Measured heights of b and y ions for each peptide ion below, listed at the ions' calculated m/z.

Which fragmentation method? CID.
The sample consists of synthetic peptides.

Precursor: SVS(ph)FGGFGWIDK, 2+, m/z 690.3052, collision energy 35
262.140 : 0.14 y2
354.106 : 0.14 b3
375.224 : 0.45 y3
383.200 : 0.02 y6 2+
411.711 : 0.01 y7 2+
440.222 : 0.02 y8 2+
501.174 : 0.08 b4
558.196 : 0.12 b5
561.303 : 0.20 y4
597.255 : 0.56 y10 2+
615.217 : 0.06 b6
618.325 : 0.52 y5
646.789 : 0.29 y11 2+
762.286 : 0.06 b7
765.393 : 0.20 y6
819.307 : 0.02 b8
822.414 : 0.38 y7
879.436 : 1.00 y8
1005.387 : 0.04 b9
1026.504 : 0.43 y9
1118.471 : 0.08 b10
1193.503 : 0.77 y10
1233.498 : 0.09 b11
1292.571 : 0.01 y11

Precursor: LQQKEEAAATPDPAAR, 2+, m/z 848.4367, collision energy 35
370.208 : 0.04 b3
414.246 : 1.00 y4
498.303 : 0.03 b4
529.273 : 0.03 y5
626.326 : 0.36 y6
627.346 : 0.20 b5
663.836 : 0.01 y13 2+
727.373 : 0.44 y7
756.389 : 0.11 b6
791.895 : 0.01 y15 2+
798.410 : 0.26 y8
827.426 : 0.13 b7
869.448 : 0.22 y9
898.463 : 0.14 b8
940.485 : 0.16 y10
969.500 : 0.24 b9
1069.527 : 0.13 y11
1070.548 : 0.36 b10
1198.570 : 0.20 y12
1282.627 : 0.57 b12
1326.665 : 0.05 y13
1454.723 : 0.02 y14
1521.754 : 0.02 b15

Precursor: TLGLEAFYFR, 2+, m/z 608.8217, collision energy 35
215.139 : 0.16 b2
272.160 : 0.14 b3
322.187 : 0.13 y2
385.245 : 0.15 b4
485.251 : 0.24 y3
501.756 : 0.04 y8 2+
514.287 : 0.17 b5
558.298 : 0.04 y9 2+
585.324 : 0.10 b6
632.319 : 0.30 y4
703.356 : 0.45 y5
732.393 : 0.09 b7
832.399 : 0.61 y6
895.456 : 0.06 b8
945.483 : 0.08 y7
1002.504 : 1.00 y8
1042.524 : 0.02 b9

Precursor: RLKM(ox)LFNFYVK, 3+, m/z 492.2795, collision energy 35
147.113 : 0.12 y1
246.181 : 0.12 y2
270.192 : 0.25 b2
329.707 : 0.25 b5 2+
398.287 : 0.75 b3
403.241 : 0.38 b6 2+
409.245 : 0.25 y3
465.758 : 0.62 y7 2+
533.797 : 0.25 b8 2+
545.323 : 0.25 b4
556.313 : 0.38 y4
615.329 : 0.38 b9 2+
664.863 : 0.25 b10 2+
670.356 : 1.00 y5
817.424 : 0.62 y6
930.508 : 0.25 y7

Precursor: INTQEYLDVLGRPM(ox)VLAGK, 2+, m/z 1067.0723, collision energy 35
329.182 : 0.04 b3
388.255 : 0.12 y4
457.241 : 0.04 b4
472.771 : 0.04 y9 2+
487.324 : 0.04 y5
578.847 : 0.02 y11 2+
586.283 : 0.12 b5
634.359 : 0.04 y6
636.361 : 0.06 y12 2+
731.412 : 0.44 y7
749.346 : 0.10 b6
750.396 : 0.10 b13 2+
774.434 : 0.08 y14 2+
823.914 : 0.08 b14 2+
838.956 : 0.06 y15 2+
862.430 : 0.08 b7
873.448 : 0.06 b15 2+
887.513 : 0.17 y8
902.985 : 0.10 y16 2+
929.990 : 0.08 b16 2+
944.535 : 0.92 y9
953.509 : 0.29 y17 2+
965.509 : 0.12 b17 2+
977.457 : 0.35 b8
994.019 : 0.33 b18 2+
1010.530 : 0.17 y18 2+
1057.619 : 0.62 y10
1076.526 : 0.08 b9
1156.687 : 0.67 y11
1189.610 : 0.15 b10
1246.631 : 0.06 b11
1271.714 : 0.35 y12
1384.798 : 0.25 y13
1402.733 : 1.00 b12
1547.861 : 0.21 y14
1646.821 : 0.04 b14
1676.904 : 0.04 y15
1745.889 : 0.08 b15
1858.973 : 0.17 b16
1930.010 : 0.06 b17
1987.032 : 0.04 b18

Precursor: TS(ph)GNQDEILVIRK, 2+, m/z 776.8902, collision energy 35
303.214 : 0.11 y2
416.298 : 0.23 y3
515.366 : 0.20 y4
568.176 : 0.02 b5
614.356 : 0.05 y10 2+
628.450 : 0.18 y5
642.867 : 1.00 y11 2+
683.203 : 0.27 b6
741.535 : 0.12 y6
812.246 : 0.02 b7
870.577 : 0.25 y7
925.330 : 0.01 b8
985.604 : 0.05 y8
1038.414 : 0.02 b9
1113.663 : 0.01 y9
1137.482 : 0.06 b10
1250.566 : 0.05 b11
1406.667 : 0.02 b12

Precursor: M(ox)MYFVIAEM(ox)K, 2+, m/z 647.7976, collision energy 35
279.083 : 0.22 b2
294.148 : 0.08 y2
304.160 : 0.01 y5 2+
423.191 : 0.08 y3
442.146 : 0.18 b3
494.228 : 0.45 y4
508.760 : 0.03 y8 2+
589.215 : 0.22 b4
607.312 : 0.54 y5
688.283 : 0.23 b5
706.380 : 0.31 y6
801.367 : 0.26 b6
853.449 : 0.36 y7
872.404 : 0.11 b7
1001.447 : 0.05 b8
1016.512 : 1.00 y8
1147.553 : 0.01 y9
1148.483 : 0.07 b9

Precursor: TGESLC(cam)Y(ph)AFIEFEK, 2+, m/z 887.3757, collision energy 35
276.155 : 0.09 y2
288.119 : 0.07 b3
375.151 : 0.16 b4
423.224 : 0.50 y3
442.232 : 0.05 y7 2+
552.266 : 0.74 y4
563.746 : 0.04 y8 2+
643.762 : 0.23 y9 2+
648.266 : 0.09 b6
665.350 : 0.43 y5
700.304 : 0.05 y10 2+
743.820 : 0.39 y11 2+
808.341 : 0.33 y12 2+
812.419 : 0.75 y6
891.295 : 0.03 b7
962.333 : 0.30 b8
1109.401 : 0.46 b9
1126.486 : 0.80 y8
1222.485 : 0.74 b10
1286.516 : 1.00 y9
1351.528 : 0.34 b11
1399.600 : 0.27 y10
1486.632 : 0.41 y11
1498.596 : 0.19 b12
1627.639 : 0.04 b13

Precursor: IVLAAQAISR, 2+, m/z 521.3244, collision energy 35
175.119 : 0.04 y1
213.160 : 0.33 b2
262.151 : 0.29 y2
326.244 : 0.15 b3
375.235 : 0.15 y3
397.281 : 0.16 b4
415.248 : 0.31 y8 2+
446.272 : 0.15 y4
464.782 : 0.02 y9 2+
468.318 : 0.13 b5
574.331 : 0.21 y5
596.377 : 0.10 b6
645.368 : 0.35 y6
667.414 : 0.13 b7
716.405 : 0.36 y7
780.498 : 0.23 b8
829.489 : 1.00 y8
867.530 : 0.06 b9
928.557 : 0.01 y9

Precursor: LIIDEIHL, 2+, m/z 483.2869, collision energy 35
227.175 : 0.36 b2
269.161 : 0.02 y2
340.259 : 0.05 b3
370.203 : 0.07 y6 2+
382.245 : 0.03 y3
417.740 : 0.08 b7 2+
426.745 : 0.05 y7 2+
455.286 : 0.09 b4
511.287 : 0.03 y4
584.329 : 0.02 b5
626.314 : 0.14 y5
697.413 : 0.01 b6
739.398 : 1.00 y6
834.472 : 0.03 b7
852.483 : 0.02 y7

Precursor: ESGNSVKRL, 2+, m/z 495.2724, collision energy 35
217.082 : 0.02 b2
258.187 : 0.09 y4 2+
288.203 : 0.27 y2
358.724 : 0.07 y6 2+
387.235 : 0.46 y7 2+
388.146 : 0.11 b4
416.298 : 0.33 y3
429.725 : 1.00 b8 2+
430.751 : 0.90 y8 2+
475.178 : 0.05 b5
515.366 : 0.16 y4
574.247 : 0.04 b6
602.398 : 0.20 y5
702.342 : 0.02 b7
716.441 : 0.05 y6
773.463 : 0.10 y7
860.495 : 0.01 y8

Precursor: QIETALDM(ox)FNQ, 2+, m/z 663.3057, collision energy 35
242.150 : 0.16 b2
261.119 : 0.22 y2
371.193 : 0.40 b3
408.188 : 0.33 y3
472.240 : 0.27 b4
543.277 : 0.76 b5
555.223 : 0.76 y4
656.361 : 0.33 b6
670.250 : 0.98 y5
771.388 : 0.51 b7
783.334 : 0.91 y6
854.371 : 0.42 y7
918.424 : 0.53 b8
955.419 : 0.71 y8
1065.492 : 1.00 b9
1084.462 : 0.04 y9
1179.535 : 0.78 b10

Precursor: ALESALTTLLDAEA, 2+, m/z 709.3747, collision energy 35
219.098 : 0.04 y2
290.135 : 0.04 y3
314.171 : 0.04 b3
401.203 : 0.06 b4
405.162 : 0.19 y4
472.240 : 0.22 b5
518.246 : 0.41 y5
585.324 : 1.00 b6
631.330 : 0.51 y6
686.372 : 0.99 b7
732.377 : 0.40 y7
787.420 : 0.26 b8
833.425 : 0.94 y8
900.504 : 0.29 b9
946.509 : 0.24 y9
1013.588 : 0.47 b10
1017.546 : 0.06 y10
1104.578 : 0.07 y11
1128.615 : 0.15 b11
1199.652 : 0.22 b12
1233.621 : 0.01 y12
1328.694 : 0.01 b13

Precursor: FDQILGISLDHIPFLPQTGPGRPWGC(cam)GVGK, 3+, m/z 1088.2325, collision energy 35
391.161 : 0.05 b3
504.245 : 0.05 b4
508.758 : 0.02 y9 2+
520.255 : 0.02 y5
577.276 : 0.03 y6
585.795 : 0.02 y11 2+
614.306 : 0.03 y12 2+
617.329 : 0.04 b5
664.830 : 0.03 y13 2+
674.351 : 0.03 b6
676.864 : 0.02 b12 2+
777.386 : 0.41 y15 2+
787.435 : 0.04 b7
798.925 : 0.02 b14 2+
833.928 : 0.06 y16 2+
855.467 : 0.02 b15 2+
860.408 : 0.06 y8
874.467 : 0.03 b8
907.462 : 0.03 y17 2+
955.988 : 1.00 y18 2+
968.022 : 0.02 b17 2+
987.551 : 0.02 b9
1012.530 : 0.16 y19 2+
1016.509 : 0.03 y9
1018.546 : 0.03 b18 2+
1047.057 : 0.03 b19 2+
1073.531 : 0.05 y10
1102.578 : 0.01 b10
1138.573 : 0.16 y21 2+
1170.584 : 0.07 y11
1195.115 : 0.17 y22 2+
1202.145 : 0.04 b22 2+
1227.605 : 0.08 y12
1238.631 : 0.68 y23 2+
1239.637 : 0.43 b11
1250.671 : 0.03 b23 2+
1295.173 : 0.15 y24 2+
1323.684 : 0.73 y25 2+
1328.653 : 0.07 y13
1343.711 : 0.04 b24 2+
1352.721 : 0.27 b12
1372.221 : 0.06 b25 2+
1380.226 : 0.46 y26 2+
1436.768 : 0.11 y27 2+
1449.774 : 0.02 b13
1452.237 : 0.02 b26 2+
1456.711 : 0.02 y14
1480.747 : 0.02 b27 2+
1530.282 : 0.03 b28 2+
1553.764 : 0.17 y15
1558.792 : 0.04 b29 2+
1596.842 : 0.02 b14
1666.848 : 0.01 y16
1709.926 : 0.12 b15
1910.969 : 0.12 y18